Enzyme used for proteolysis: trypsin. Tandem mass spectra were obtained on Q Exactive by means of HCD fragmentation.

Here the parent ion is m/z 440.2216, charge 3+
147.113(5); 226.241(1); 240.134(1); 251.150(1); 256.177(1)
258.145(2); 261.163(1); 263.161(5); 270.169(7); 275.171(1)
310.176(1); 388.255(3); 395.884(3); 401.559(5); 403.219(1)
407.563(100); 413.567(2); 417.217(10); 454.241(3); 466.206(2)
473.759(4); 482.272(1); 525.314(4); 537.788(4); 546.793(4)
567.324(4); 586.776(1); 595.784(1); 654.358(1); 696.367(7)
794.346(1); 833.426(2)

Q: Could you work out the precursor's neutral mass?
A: 1317.643 Da, i.e. (m/z − 1.00728) × 3.

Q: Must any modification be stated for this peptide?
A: Yes, this peptide carries phosphorylation on S4.

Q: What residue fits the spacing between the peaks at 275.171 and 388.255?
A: They sit 113.084 apart, and that matches leucine or isoleucine (L/I) (residue mass 113.084).

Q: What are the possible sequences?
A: {"RVES(+79.97)LEHLQK": 0.99}

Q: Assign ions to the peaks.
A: 147.113 = y1; 251.150 = int HL; 256.177 = b2; 258.145 = y2-NH3; 263.161 = y4^2; 275.171 = y2; 388.255 = y3; 407.563 = p-H3PO4^3; 417.217 = b7-H3PO4^2; 454.241 = b4-H3PO4; 466.206 = b7^2; 473.759 = b8-H3PO4^2; 525.314 = y4; 537.788 = b9-H3PO4^2; 567.324 = b5-H3PO4; 586.776 = b9^2; 654.358 = y5; 696.367 = b6-H3PO4; 794.346 = b6; 833.426 = b7-H3PO4

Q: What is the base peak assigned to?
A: The ion p-H3PO4^3 accounts for m/z 407.563: the whole peptide after loss of phosphoric acid.

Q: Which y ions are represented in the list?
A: y1, y2, y3, y4 and y5.

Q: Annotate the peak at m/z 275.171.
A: That's y2 at m/z 275.171, in other words the last 2 residues (QK), charge 1+.